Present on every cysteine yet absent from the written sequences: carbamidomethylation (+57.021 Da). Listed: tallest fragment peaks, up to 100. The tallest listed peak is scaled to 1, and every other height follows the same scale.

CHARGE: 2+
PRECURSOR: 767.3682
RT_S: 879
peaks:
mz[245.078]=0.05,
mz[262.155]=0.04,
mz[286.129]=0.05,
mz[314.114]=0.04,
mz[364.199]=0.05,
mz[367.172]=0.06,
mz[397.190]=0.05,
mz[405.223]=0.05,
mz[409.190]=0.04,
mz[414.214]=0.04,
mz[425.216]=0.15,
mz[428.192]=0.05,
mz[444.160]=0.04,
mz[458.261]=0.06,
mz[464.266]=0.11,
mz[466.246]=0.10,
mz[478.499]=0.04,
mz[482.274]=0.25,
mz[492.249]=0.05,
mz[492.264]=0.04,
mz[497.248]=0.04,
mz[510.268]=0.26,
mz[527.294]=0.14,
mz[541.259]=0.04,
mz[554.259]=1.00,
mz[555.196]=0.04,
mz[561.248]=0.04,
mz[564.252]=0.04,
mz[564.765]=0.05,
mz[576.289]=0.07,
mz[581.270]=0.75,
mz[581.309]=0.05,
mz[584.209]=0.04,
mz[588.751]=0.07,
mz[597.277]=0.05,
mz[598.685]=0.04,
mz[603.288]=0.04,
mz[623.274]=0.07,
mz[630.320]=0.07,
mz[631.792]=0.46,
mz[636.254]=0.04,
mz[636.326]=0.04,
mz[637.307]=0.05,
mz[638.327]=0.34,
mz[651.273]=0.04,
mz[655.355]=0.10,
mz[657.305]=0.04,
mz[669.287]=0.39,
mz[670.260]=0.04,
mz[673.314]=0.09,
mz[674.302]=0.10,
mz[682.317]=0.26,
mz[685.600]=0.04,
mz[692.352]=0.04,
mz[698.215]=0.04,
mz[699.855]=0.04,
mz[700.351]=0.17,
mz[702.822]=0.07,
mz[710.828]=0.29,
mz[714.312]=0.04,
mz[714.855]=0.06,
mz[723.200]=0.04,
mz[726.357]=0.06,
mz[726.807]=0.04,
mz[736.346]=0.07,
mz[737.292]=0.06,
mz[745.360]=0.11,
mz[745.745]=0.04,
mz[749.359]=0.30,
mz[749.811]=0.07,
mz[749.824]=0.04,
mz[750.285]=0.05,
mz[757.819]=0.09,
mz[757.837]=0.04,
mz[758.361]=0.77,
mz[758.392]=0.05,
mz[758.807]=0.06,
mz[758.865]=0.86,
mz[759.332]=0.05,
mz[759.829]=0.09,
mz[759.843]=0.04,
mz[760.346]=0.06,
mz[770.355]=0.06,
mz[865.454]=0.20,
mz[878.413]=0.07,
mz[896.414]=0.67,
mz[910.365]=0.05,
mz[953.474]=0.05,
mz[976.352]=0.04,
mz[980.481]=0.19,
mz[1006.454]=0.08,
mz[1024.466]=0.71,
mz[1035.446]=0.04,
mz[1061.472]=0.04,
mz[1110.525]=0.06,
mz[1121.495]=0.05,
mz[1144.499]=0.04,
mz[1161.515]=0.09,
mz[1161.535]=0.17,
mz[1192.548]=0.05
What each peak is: y(2) at 262.155; y(3) at 425.216; y(4) at 554.259; y(5) at 669.287; y(7) at 896.414; y(8) at 1024.466; y(9) at 1161.535; y(9)^2 at 581.270; y(10)^2 at 631.792; y(11)^2 at 682.317; y(12)^2 at 710.828; b(5) at 510.268; b(6) at 638.327; b(8) at 865.454; b(9) at 980.481; y(5)-H2O at 651.273; y(8)-H2O at 1006.454; y(9)-NH3 at 1144.499; y(10)-NH3^2 at 623.274; y(11)-H2O^2 at 673.314; b(7)-NH3 at 749.359; a(5) at 482.274; p-H2O^2 at 758.361; internal DE at 245.078; internal THQ at 367.172; p-H2O^2 iso1 at 758.865
Ranked matches:
1. LGTTHQQVDEYSR (99%)
Monoisotopic mass: 1532.7219 Da
Precursor mass error: -0.1 ppm
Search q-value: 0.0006
Neutral mass: 1532.722 Da
Order not shown by the fragments: Q7-V8, S12-R13

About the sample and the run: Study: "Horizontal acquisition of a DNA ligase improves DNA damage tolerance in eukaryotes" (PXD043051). This sample is of Adineta vaga origin. Sample conditions: material: whole animal soluble protein extract. Enzyme used for proteolysis: trypsin. Acquisition instrument: timsTOF Pro.